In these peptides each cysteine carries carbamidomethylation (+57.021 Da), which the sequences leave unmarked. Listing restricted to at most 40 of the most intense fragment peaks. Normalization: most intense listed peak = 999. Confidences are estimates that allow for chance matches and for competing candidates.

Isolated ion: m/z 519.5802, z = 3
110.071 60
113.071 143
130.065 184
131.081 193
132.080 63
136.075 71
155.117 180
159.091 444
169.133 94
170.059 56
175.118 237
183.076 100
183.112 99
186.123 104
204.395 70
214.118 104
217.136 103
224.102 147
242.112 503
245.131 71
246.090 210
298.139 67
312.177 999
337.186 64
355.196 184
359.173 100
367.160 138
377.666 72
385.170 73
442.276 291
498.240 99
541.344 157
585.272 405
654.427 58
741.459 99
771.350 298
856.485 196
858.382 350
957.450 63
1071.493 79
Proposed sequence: (+42.01)-AQIMNVSWSADHR
Confidence in the match: good, 85%
Theoretical neutral mass: 1555.7202 Da
Explained intensity: 65%
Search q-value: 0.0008
Precursor neutral mass: 1555.719 Da
Interpreted peaks:
110.071 → H immonium
159.091 → W immonium
175.118 → y1
214.118 → a2
217.136 → internal IM-CO
224.102 → b2-H2O
242.112 → b2
245.131 → internal IM
246.090 → internal MN
312.177 → y2
337.186 → b3-H2O
355.196 → b3
359.173 → internal IMN
377.666 → y6-NH3++
498.240 → y4
585.272 → y5
771.350 → y6
858.382 → y7
957.450 → y8
1071.493 → y9

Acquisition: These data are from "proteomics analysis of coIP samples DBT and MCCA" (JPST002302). Taxon: Mus musculus. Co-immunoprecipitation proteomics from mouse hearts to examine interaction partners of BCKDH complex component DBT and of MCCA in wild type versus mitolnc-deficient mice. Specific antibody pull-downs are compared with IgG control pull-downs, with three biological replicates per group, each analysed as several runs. The peptides come from proteins digested with trypsin. Fragmentation by HCD; spectra measured on Q Exactive.